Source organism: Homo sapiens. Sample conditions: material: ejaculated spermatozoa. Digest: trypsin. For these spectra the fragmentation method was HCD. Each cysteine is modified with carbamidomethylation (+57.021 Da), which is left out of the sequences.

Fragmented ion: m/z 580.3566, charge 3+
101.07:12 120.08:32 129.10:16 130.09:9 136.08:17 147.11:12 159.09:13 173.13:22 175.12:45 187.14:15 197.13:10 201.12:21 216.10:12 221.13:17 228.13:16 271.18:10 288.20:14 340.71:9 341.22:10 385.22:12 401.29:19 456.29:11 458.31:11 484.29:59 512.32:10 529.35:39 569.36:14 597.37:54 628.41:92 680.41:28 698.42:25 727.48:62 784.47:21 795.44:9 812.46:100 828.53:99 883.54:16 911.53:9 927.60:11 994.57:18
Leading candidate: RDIVLTNVTVVQLLR, very strong
Mods: none
Molecular formula: C77H139N23O22
Calculated mass: 1738.0465 Da
Share of listed intensity explained: 82%
Observed mass: 1738.048 Da
Residues the ladder does not order: R1-I3
Annotated peaks: 175.12 = y1, 288.20 = y2, 401.29 = y3, 529.35 = y4, 628.41 = y5, 727.48 = y6, 828.53 = y7, 927.60 = y8, 385.22 = b3, 484.29 = b4, 597.37 = b5, 698.42 = b6, 812.46 = b7, 911.53 = b8, 271.18 = y2-17, 512.32 = y4-17, 680.41 = b6-18, 340.71 = b6-18^2, 795.44 = b7-17, 994.57 = b9-18, 456.29 = a4, 883.54 = a8, 173.13 = internal VT-28, 201.12 = internal VT, 216.10 = internal TN, 228.13 = internal VQ, 341.22 = internal VQL, 101.07 = imm(Q)